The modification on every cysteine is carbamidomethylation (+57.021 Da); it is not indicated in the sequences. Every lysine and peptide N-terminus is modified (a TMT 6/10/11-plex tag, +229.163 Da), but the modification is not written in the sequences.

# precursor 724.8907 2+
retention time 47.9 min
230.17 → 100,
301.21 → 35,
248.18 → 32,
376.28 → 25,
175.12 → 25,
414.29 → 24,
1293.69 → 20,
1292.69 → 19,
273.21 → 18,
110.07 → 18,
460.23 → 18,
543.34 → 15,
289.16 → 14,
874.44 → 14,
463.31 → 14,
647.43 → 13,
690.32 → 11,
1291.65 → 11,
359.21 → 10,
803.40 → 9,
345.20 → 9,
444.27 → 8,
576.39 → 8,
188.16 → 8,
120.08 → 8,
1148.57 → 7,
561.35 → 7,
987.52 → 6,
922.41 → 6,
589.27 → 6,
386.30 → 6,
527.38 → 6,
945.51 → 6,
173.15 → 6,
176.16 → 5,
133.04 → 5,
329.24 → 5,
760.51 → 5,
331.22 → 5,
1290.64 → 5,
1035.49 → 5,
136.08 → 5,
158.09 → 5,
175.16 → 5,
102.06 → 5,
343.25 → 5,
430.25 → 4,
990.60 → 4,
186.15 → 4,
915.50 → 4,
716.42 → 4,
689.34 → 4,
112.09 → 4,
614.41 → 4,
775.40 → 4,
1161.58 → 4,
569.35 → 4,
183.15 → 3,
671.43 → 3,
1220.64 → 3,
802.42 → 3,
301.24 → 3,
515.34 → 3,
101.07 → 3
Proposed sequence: ALLSGCNLSER
How sure: about even, 60%
Alternative assignments: AILSGCNLSER (about even, 40%)
These differ only by I and L, which have the same mass.
Fragment annotation for the first candidate: {"175.12": "y1", "922.41": "y8", "1035.49": "y9", "1148.57": "y10", "301.21": "b1", "414.29": "b2", "527.38": "b3", "614.41": "b4", "671.43": "b5", "945.51": "b7", "158.09": "y1-NH3", "273.21": "a1", "386.30": "a2", "102.06": "E immonium", "112.09": "R-NH3 immonium", "133.04": "C(cam) immonium", "230.17": "whole tag"}

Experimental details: This sample is of Oreochromis niloticus niloticus origin. The sample: fraction: 5. The enzyme used for digestion was trypsin. Fragmentation by HCD; spectra measured on Q Exactive.